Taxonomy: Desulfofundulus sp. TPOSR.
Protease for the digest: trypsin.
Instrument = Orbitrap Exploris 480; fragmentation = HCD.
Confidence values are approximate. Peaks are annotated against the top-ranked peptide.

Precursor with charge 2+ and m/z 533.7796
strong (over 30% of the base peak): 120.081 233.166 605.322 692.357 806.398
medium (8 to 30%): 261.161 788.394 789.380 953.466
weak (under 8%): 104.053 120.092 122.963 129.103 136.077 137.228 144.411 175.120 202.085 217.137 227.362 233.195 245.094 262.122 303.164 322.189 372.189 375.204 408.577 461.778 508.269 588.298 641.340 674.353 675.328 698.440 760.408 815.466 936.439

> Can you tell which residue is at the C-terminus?
It is arginine (R).

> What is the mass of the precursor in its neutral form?
1065.545 Da, from (m/z − 1.00728) × 2.

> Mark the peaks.
175.120 y1 +R
322.189 y2 +F
508.269 y3 +W
605.322 y4 +P
303.164 y4^2+
692.357 y5 +S
806.398 y6 +N
953.466 y7 +F
261.161 b2 +LF
375.204 b3 +N
588.298 y4-17
675.328 y5-17
788.394 y6-18
936.439 y7-17
233.166 a2
202.085 internal NS
262.122 internal FN
120.081 imm. F

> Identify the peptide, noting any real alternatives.
LFNSPWFR (confidence 0.99)